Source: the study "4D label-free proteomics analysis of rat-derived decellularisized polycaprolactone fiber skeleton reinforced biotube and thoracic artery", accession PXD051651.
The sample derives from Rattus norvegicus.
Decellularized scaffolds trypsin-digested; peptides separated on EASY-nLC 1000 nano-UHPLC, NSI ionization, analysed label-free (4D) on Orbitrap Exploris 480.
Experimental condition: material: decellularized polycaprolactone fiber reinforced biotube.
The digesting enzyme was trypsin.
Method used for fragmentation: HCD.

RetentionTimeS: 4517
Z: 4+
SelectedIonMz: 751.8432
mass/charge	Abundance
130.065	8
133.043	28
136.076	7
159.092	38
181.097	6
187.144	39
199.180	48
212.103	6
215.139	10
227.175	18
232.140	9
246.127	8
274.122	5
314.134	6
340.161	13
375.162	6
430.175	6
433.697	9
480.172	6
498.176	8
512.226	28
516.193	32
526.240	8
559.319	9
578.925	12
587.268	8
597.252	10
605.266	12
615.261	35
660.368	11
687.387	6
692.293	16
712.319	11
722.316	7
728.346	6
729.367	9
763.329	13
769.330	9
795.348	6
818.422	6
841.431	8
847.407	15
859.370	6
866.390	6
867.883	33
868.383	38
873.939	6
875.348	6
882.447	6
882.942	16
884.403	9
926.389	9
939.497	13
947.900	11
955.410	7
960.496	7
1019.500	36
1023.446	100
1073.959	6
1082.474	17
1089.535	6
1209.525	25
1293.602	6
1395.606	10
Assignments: y5 (692.293), y6 +A (763.329), y7 +Y (926.389), y8 +P (1023.446), y8^2+ (512.226), y9 +W (1209.525), y9^2+ (605.266), y10 +W (1395.606), y13^2+ +PNQ (867.883), y13^3+ (578.925), y14^2+ +C(cam) (947.900), y17^2+ +PTA (1082.474), b2 +II (227.175), b8 (841.431), y13-17^2+ (859.370), y17-17^2+ (1073.959), a2 (199.180), internal-PN (212.103), internal-PSE (314.134), internal-PNQ (340.161), internal-PTAC(cam) (430.175), internal-PSESD (516.193), internal-PNQW (526.240), internal-PSESDV (615.261), internal-PNQWW (712.319), immonium C(cam) (133.043), immonium Y (136.076), immonium W (159.092), y13^2+ isotope (868.383)
Putative IDs:
* IIPSESDVPTAC(cam)PNQWWPYAGHC(cam)YR, probable
Monoisotopic mass: 3003.3432 Da; Explained intensity: 64%; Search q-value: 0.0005; Source protein: Macrophage mannose receptor 1 (Mrc1, D3ZD31); Species: Rattus norvegicus; Measured neutral mass: 3003.344 Da; Termini: one end was not made by the enzyme; Order not fixed by the main ion series: P3-V8, P9-A11, P13-Q15, G21-R25